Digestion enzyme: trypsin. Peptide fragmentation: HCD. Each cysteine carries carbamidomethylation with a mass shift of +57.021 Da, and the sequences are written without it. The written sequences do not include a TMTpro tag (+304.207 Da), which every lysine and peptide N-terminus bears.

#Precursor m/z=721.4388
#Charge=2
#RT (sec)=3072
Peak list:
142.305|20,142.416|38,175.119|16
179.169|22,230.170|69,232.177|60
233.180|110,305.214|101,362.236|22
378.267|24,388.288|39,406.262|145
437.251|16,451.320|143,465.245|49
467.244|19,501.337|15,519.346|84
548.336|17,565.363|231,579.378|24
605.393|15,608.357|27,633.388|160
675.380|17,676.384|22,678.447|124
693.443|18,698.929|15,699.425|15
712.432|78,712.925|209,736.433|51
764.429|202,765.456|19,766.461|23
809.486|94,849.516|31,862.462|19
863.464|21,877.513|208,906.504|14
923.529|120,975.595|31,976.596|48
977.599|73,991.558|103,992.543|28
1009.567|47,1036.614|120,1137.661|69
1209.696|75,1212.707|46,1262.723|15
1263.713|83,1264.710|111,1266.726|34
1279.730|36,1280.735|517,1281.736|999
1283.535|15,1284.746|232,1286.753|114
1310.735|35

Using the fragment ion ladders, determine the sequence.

The precursor has m/z 721.4388 and charge 2+, which gives a neutral mass of 1440.863 Da.

Series: y; read from: C-terminus; start: water plus a proton (19.018):
y1 451.320: +432.302 = K(+304.21)
y2 565.363: +114.043 = N
y3 678.447: +113.084 = L/I
y4 809.486: +131.039 = M
y5 923.529: +114.043 = N
y6 1036.614: +113.085 = L/I
The last y ion falls 405.26 short of MH+, which corresponds to T with the terminal +304.21

Stepping through the b ions from the N-terminus, beginning from a proton (1.007):
b1 406.262: +405.255 = T with the terminal +304.21
b2 519.346: +113.084 = L/I
b3 633.388: +114.042 = N
b4 764.429: +131.041 = M
b5 877.513: +113.084 = L/I
b6 991.558: +114.045 = N
(MH+ - H2O) less the final b ion: 432.30 = K(+304.21)

The sequence assigned to this spectrum is TLNMINK, and its computed mass is 1440.862 Da. The masses do not tell L from I, so that choice is not read from the ladders.

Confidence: 99%
Assignments: 305.21 = tag ion, 378.27 = a1, 406.26 = b1, 451.32 = y1, 501.34 = b2-H2O, 519.35 = b2, 548.34 = y2-NH3, 565.36 = y2, 605.39 = a3, 633.39 = b3, 678.45 = y3, 712.43 = prec-H2O(2+), 712.93 = prec-NH3(2+), 736.43 = a4, 764.43 = b4, 809.49 = y4, 849.52 = a5, 877.51 = b5, 906.50 = y5-NH3, 923.53 = y5, 991.56 = b6, 1036.61 = y6